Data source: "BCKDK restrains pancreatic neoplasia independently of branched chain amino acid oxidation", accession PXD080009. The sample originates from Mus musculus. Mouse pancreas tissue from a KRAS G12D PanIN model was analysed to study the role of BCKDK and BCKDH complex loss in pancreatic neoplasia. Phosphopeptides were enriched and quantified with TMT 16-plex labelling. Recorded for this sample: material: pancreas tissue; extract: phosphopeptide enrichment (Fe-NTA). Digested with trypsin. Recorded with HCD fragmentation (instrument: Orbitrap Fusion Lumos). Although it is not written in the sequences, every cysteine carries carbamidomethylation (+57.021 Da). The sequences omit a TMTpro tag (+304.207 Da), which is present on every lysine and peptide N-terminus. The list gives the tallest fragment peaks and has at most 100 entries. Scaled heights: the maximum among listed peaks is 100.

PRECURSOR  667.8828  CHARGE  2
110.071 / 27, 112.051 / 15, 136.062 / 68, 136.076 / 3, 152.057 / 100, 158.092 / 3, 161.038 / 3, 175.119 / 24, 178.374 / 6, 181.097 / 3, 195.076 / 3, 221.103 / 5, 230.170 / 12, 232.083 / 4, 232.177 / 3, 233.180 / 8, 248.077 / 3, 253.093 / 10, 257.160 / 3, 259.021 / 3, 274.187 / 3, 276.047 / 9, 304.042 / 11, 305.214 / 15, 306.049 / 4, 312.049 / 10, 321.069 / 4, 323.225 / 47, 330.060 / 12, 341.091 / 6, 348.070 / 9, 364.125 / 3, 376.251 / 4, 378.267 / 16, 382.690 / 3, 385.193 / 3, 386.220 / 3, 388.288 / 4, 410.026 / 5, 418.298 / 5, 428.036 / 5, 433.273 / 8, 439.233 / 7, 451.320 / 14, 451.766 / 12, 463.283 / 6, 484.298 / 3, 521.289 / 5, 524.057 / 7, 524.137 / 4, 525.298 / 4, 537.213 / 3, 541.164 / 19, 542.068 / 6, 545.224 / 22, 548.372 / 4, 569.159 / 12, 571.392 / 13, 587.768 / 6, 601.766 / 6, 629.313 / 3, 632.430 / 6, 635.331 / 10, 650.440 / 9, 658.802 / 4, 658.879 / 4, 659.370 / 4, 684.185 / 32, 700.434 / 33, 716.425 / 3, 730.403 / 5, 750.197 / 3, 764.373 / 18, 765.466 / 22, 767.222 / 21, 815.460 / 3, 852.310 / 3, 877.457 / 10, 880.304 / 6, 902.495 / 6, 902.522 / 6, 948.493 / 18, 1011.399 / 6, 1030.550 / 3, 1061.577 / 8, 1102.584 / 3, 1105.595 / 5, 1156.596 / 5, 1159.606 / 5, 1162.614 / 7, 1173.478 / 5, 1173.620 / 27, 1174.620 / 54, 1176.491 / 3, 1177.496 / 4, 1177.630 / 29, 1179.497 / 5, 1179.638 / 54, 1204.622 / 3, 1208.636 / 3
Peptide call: QSDELALVR
Probability: 0.99
PTMs: only the fixed ones
Error: -1.2 ppm
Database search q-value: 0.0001
From protein: Ribosome-binding protein 1 (Rrbp1, Q99PL5)
Protein positions: 1446-1454
Assigned peaks:
158.092: y1-NH3
175.119: y1
257.160: y2-NH3
274.187: y2
305.214: cleaved tag
433.273: b1
571.392: y5
635.331: b3
658.879: parent-H2O 2+
659.370: parent-NH3 2+
700.434: y6
764.373: b4
815.460: y7
877.457: b5
902.495: y8
948.493: b6
1061.577: b7